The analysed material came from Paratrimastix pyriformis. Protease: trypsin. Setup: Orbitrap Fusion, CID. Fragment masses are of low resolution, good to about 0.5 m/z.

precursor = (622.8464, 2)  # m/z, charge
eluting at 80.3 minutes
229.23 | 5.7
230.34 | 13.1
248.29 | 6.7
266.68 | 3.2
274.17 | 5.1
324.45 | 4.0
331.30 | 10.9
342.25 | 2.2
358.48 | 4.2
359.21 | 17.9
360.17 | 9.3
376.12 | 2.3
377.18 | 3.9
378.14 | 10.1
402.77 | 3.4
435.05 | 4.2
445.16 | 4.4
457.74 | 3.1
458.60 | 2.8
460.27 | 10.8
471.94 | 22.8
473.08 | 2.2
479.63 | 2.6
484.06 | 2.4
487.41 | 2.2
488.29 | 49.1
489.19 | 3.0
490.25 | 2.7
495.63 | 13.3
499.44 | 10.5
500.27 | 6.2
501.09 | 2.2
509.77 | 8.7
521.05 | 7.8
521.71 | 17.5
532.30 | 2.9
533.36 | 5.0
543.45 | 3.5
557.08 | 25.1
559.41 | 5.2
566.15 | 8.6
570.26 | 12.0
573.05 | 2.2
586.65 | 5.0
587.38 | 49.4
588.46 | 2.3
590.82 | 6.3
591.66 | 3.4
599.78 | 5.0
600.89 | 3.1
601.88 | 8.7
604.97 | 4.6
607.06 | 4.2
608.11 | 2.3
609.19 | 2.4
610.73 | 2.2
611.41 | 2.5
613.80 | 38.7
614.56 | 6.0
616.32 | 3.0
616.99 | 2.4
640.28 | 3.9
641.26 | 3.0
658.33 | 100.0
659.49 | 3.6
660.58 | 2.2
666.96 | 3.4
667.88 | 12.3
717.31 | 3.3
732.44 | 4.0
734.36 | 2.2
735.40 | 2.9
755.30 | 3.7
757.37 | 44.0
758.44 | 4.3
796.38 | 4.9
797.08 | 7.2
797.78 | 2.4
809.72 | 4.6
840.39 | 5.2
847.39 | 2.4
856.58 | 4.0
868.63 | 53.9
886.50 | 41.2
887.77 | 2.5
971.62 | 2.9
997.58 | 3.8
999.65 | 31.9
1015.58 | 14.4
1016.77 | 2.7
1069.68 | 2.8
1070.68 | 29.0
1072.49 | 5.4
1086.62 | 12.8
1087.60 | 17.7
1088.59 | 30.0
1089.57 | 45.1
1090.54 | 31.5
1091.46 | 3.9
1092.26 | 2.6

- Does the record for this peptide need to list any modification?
  Yes. Modification list: a TMT 6/10/11-plex tag on the N-terminus.

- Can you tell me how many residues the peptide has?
  9 residues long.

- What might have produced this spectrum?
  [+229.1629]-EEVAPLMAR
Confidence: 0.99

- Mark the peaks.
  331.30: a1+
359.21: b1+
377.18: y3+
460.27: a2+
488.29: b2+
489.19: b2+ isotope
559.41: a3+
570.26: y5-NH3+ or b3-NH3+
587.38: y5+ or b3+
613.80: precursor-H2O++
658.33: y6+
659.49: y6+ isotope
755.30: b5+
757.37: y7+
758.44: y7+ isotope
868.63: b6+
886.50: y8+
999.65: b7+
1070.68: b8+

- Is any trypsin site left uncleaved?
  Missed sites: 0.

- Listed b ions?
  b1, b2, b5, b6, b7 and b8.

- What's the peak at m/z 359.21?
  m/z 359.21 = b1+; the first residue (E), charge 1+.

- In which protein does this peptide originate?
  VWFA domain-containing protein (PAPYR_6482, A0ABQ8UMG1), residues 629 to 637.